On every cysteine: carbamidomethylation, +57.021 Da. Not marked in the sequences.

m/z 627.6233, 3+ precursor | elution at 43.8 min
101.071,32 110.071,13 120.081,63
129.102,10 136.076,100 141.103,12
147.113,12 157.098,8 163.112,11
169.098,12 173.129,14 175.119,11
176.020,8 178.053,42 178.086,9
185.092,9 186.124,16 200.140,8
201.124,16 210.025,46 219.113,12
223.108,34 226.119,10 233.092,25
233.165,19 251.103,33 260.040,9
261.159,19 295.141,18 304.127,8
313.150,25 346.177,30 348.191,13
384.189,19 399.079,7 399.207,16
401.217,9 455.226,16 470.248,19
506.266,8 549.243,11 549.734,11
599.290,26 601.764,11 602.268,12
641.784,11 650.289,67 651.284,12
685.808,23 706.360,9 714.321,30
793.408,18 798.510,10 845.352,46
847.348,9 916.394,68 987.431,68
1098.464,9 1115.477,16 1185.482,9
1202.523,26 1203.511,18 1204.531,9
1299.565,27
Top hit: YSIFAPSQAAMDEAHSR (99%)
Theoretical neutral mass: 1879.8523 Da
Matched intensity: 78%
Bonds covered: 13 of 16
Stretches of unproven order: Y1-S2, I3-F4, H15-S16
Fragment annotation: 101.071 immonium Q, 110.071 immonium H, 120.081 immonium F, 136.076 immonium Y, 141.103 internal-AP-CO, 157.098 internal-PS-CO, 169.098 internal-AP, 173.129 internal-SI-CO, 175.119 y1, 185.092 internal-PS, 201.124 internal-SI, 219.113 internal-FA, 223.108 a2, 233.092 b2-H2O, 233.165 internal-IF-CO, 251.103 b2, 261.159 internal-IF, 295.141 internal-PSQ-H2O, 313.150 internal-PSQ, 346.177 b3-H2O, 348.191 internal-SIF, 384.189 internal-APSQ, 399.207 y3, 455.226 internal-PSQAA, 470.248 y4, 549.243 y10-H2O++, 549.734 y10-NH3++, 599.290 y5, 601.764 y11++, 602.268 y11++ iso1, 641.784 y12-NH3++, 650.289 y12++, 685.808 y13++, 714.321 y6, 845.352 y7, 916.394 y8, 987.431 y9, 1098.464 y10-NH3, 1115.477 y10, 1185.482 y11-NH3, 1202.523 y11, 1299.565 y12

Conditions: Digestion was done with trypsin. Instrument: Q Exactive (fragmentation by HCD).